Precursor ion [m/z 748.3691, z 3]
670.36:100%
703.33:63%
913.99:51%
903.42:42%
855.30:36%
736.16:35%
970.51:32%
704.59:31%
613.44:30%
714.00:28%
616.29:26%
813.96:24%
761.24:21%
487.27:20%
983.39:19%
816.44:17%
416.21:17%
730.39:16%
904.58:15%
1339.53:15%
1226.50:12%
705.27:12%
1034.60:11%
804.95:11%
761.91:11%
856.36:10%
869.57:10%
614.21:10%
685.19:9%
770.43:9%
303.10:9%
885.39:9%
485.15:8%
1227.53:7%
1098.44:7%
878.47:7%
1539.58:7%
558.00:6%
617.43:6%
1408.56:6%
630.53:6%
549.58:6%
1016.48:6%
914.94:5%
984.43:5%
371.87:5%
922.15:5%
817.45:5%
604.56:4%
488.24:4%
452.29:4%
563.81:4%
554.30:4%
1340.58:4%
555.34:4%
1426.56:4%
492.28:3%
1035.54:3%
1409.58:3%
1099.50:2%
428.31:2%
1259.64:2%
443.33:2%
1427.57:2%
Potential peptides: not identified
Observed mass: 2242.085 Da

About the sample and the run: organism=Homo sapiens. Sample details: strain: 293T; material: cell lysate; extract: streptavidin affinity purification. The digestion used trypsin. MS instrument: LTQ Orbitrap Velos. Expect fragment mass errors of up to 0.5 m/z.